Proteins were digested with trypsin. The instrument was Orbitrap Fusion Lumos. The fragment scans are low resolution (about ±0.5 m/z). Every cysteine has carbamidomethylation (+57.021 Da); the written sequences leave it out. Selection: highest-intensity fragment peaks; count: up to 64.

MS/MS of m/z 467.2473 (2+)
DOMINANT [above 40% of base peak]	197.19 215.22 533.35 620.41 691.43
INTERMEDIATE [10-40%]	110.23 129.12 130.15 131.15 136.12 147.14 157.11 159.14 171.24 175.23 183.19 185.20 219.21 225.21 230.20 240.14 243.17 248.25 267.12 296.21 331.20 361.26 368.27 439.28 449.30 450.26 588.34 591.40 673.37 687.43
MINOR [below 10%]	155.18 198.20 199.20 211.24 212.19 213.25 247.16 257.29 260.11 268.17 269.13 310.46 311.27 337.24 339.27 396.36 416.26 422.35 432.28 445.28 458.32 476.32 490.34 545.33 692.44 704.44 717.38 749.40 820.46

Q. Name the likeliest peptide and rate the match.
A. EIASGDLTK
Conf.: 99%
Also possible: -

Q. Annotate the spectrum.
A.
147.14	y1
248.25	y2
361.26	y3
476.32	y4
533.35	y5
620.41	y6
691.43	y7
243.17	b2
129.12	y1-H2O
673.37	y7-H2O
225.21	b2-H2O
296.21	b3-H2O
215.22	a2
545.33	a6
692.44	y7 iso1

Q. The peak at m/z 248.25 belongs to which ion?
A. m/z 248.25 corresponds to y2, i.e. the last 2 residues (TK), charge 1+.